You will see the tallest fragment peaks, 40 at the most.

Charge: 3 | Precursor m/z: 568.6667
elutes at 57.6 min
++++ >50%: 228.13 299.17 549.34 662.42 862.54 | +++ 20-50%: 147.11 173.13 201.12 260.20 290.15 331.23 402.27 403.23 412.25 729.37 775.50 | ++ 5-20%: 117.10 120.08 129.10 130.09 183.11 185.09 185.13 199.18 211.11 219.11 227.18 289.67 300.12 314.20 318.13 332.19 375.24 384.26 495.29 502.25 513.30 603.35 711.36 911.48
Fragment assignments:
| m/z | ion |
|---|---|
| 662.42 | y6 |
| 549.34 | y5 |
| 862.54 | y8 |
| 299.17 | b3 |
| 228.13 | b2 |
| 729.37 | b7 |
| 260.20 | y2 |
| 775.50 | y7 |
| 173.13 | int IS-28 |
| 402.27 | y4 |
| 201.12 | int IS |
| 290.15 | int FAA |
| 331.23 | y3 |
| 147.11 | y1 |
| 412.25 | b4 |
| 120.08 | Imm-F |
| 711.36 | b7-18 |
| 332.19 | int IFA |
| 513.30 | b5 |
| 219.11 | int FA |
| 911.48 | b9-18 |
| 199.18 | int LI-28 |
| 130.09 | y1-17 |
| 129.10 | y1-18 |
| 318.13 | int TTD |
| 227.18 | int LI |
| 384.26 | y4-18 |
| 185.13 | int AL |
| 211.11 | b2-17 |
| 314.20 | y3-17 |
| 495.29 | b5-18 |
| 183.11 | int IS-18 |
| 300.12 | int TTD-18 |
Candidates:
1) VQALTTDISLIFAALK [near certain, 99%]
Modifications: none
Share of listed intensity explained: 89%
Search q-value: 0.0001
Order not shown by the fragments: V1-Q2, T6-D7

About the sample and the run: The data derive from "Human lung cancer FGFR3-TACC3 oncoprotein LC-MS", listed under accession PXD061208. The analysed material came from Homo sapiens. RIPA lysis, anti-FLAG M2 bead immunoprecipitation, FASP trypsin digestion; nanoLC (C18, 60 min gradient) on Orbitrap Exploris 480 with FAIMS (-40/-60 V), DDA HCD, label-free. Experimental condition: strain: A549; material: cell lysate immunoprecipitate; extract: anti-FLAG immunoprecipitation. Proteins were digested with trypsin. The instrument was Orbitrap Exploris 480, and the fragmentation method was HCD.